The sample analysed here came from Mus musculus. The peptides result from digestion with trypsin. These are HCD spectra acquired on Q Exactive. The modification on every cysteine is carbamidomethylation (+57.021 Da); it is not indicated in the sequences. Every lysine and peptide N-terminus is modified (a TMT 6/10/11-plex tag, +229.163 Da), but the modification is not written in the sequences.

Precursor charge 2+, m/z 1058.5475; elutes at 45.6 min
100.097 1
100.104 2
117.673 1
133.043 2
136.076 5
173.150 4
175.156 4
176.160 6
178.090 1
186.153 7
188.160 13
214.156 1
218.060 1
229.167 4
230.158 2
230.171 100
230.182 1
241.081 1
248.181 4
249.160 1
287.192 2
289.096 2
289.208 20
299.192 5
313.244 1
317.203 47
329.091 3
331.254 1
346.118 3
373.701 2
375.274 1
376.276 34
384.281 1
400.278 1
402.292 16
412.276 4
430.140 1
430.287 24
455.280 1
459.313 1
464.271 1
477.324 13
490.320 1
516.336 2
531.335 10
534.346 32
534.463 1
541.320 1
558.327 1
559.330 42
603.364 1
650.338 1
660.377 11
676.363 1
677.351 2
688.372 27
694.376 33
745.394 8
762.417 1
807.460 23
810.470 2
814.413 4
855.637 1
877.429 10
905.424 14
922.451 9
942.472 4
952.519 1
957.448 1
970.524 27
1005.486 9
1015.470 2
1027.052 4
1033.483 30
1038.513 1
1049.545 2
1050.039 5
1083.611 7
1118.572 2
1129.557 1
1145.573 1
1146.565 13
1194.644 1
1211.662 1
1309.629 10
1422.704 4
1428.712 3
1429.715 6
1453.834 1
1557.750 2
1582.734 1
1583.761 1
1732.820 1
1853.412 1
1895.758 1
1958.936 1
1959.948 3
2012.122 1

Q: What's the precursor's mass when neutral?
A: Neutral mass: 2115.080 Da; formula: (m/z − 1.00728) × 2.

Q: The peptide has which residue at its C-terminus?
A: The residue is lysine (K).

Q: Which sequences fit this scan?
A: SLEEGCQIYLCGTK - high

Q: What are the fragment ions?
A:
C(cam) immonium 133.04
Y immonium 136.08
int GC 218.06
intact tag 230.17
int CQ 289.10
a1 289.21
b1 317.20
int GCQ 346.12
y1 376.28
a2 402.29
b2-H2O 412.28
b2 430.29
y2-H2O 459.31
y2 477.32
y3-H2O 516.34
a3 531.34
y3 534.35
b3-H2O 541.32
b3 559.33
a4 660.38
y4-H2O 676.36
y4-NH3 677.35
b4 688.37
y4 694.38
b5 745.39
y5 807.46
a6 877.43
b6 905.42
y6-H2O 952.52
y6 970.52
a7 1005.49
b7-H2O 1015.47
b7 1033.48
precursor-H2O 2+ 1049.55
precursor-NH3 2+ 1050.04
y7 1083.61
a8 1118.57
b8 1146.57
y8-NH3 1194.64
y8 1211.66
b9 1309.63
b10 1422.70
y10 1428.71
y11 1557.75
b11 1582.73